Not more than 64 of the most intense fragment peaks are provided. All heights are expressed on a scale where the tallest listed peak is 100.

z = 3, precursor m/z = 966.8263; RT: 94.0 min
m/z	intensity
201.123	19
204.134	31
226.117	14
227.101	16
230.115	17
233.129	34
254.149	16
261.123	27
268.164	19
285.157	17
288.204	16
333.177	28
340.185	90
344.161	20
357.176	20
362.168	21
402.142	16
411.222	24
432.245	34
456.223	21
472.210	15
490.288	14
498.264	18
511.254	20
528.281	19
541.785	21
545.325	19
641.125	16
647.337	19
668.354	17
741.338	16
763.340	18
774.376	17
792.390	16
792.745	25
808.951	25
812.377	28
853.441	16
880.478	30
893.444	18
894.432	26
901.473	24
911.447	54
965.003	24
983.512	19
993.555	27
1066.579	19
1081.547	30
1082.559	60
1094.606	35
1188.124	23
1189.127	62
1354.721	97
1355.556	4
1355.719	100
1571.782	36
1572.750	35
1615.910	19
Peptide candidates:
1) QEVGPETAVLGFVGC[Carbamidomethyl]PYTLATYIVEGK	99%
Mods: carbamidomethylation on C15
Theoretical neutral mass: 2897.4521 Da
Intensity explained: 45%
Bonds covered: 15 of 26
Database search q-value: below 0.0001
From protein: uroporphyrinogen decarboxylase (PTTT1_LOCUS46383, A0A8J9SHH4)
Species: Phaeodactylum tricornutum
Measured neutral mass: 2897.457 Da
Labelled peaks: 204.134 -> y2, 230.115 -> a2, 254.149 -> internal VGP, 333.177 -> y3, 344.161 -> internal PYT-H2O, 357.176 -> b3, 362.168 -> internal PYT, 432.245 -> y4, 511.254 -> b5, 545.325 -> y5, 647.337 -> internal PYTLAT, 741.338 -> b7, 812.377 -> b8, 880.478 -> y8, 893.444 -> b9-H2O, 911.447 -> b9, 993.555 -> y9, 1081.547 -> b11, 1094.606 -> y10, 1354.721 -> y12, 1355.719 -> y12 13C, 1571.782 -> y14

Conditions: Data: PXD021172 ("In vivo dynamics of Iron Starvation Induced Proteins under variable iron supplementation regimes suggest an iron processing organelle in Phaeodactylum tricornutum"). The sample originates from Phaeodactylum tricornutum. Protease: trypsin. Source instrument: Q Exactive Plus.